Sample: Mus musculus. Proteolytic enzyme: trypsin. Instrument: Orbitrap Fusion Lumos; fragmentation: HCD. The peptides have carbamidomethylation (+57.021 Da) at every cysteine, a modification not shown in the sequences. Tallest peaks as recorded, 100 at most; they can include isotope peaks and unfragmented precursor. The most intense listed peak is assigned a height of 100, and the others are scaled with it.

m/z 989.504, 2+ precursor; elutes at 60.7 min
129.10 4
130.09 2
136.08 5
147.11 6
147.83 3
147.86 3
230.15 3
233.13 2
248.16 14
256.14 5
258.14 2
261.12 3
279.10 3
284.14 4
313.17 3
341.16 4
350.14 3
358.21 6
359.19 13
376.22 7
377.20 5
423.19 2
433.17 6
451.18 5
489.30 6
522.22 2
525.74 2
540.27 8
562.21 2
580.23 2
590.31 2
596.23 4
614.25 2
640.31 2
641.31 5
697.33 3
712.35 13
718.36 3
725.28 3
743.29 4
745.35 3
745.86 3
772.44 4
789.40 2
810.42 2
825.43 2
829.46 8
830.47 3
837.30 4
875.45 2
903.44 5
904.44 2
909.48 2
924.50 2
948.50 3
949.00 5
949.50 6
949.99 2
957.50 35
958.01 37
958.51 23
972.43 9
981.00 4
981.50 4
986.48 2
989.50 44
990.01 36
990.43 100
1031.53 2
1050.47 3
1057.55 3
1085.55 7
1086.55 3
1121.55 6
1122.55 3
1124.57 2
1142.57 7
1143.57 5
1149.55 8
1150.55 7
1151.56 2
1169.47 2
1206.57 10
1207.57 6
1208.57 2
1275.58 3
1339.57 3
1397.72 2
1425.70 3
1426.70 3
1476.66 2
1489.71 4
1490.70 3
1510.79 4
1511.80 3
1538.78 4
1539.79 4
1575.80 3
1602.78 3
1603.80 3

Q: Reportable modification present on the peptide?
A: Yes. What should be reported: oxidation on M9.

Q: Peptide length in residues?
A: It has 17 residues.

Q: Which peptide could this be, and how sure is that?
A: RQFASQANM[Oxidation]VGPWIQTK (99%)

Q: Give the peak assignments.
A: 989.50 -> p^2; 958.01 -> p-CH4SO^2+i; 990.01 -> p^2+i; 957.50 -> p-CH4SO^2; 958.51 -> p-CH4SO^2+2i; 248.16 -> y2; 359.19 -> y3-NH3; 1206.57 -> b11; 829.46 -> y7; 1149.55 -> b10; 1142.57 -> b11-CH4SO; 1085.55 -> b10-CH4SO; 376.22 -> y3; 1150.55 -> b10+i; 1207.57 -> b11+i; 358.21 -> y3-H2O; 147.11 -> y1; 489.30 -> y4; 1121.55 -> a10; 1143.57 -> b11-CH4SO+i; 903.44 -> b8; 129.10 -> y1-H2O; 772.44 -> y6; 1539.79 -> b14-CH4SO+i; 1538.78 -> b14-CH4SO; 1489.71 -> b13; 341.16 -> internal GPW; 1603.80 -> b14+i; 1050.47 -> b9; 1122.55 -> a10+i; 1425.70 -> b13-CH4SO; 745.86 -> b13^2+i; 1057.55 -> y9-H2O; 1490.70 -> b13+i; 1602.78 -> b14; 1426.70 -> b13-CH4SO+i; 718.36 -> b6; 1086.55 -> b10-CH4SO+i; 745.35 -> b13^2; 230.15 -> y2-H2O; 789.40 -> b7; 986.48 -> b9-CH4SO; 875.45 -> a8; 525.74 -> b9^2; 904.44 -> b8+i; 590.31 -> b5; 1208.57 -> b11+2i; 130.09 -> y1-NH3; 1151.56 -> b10+2i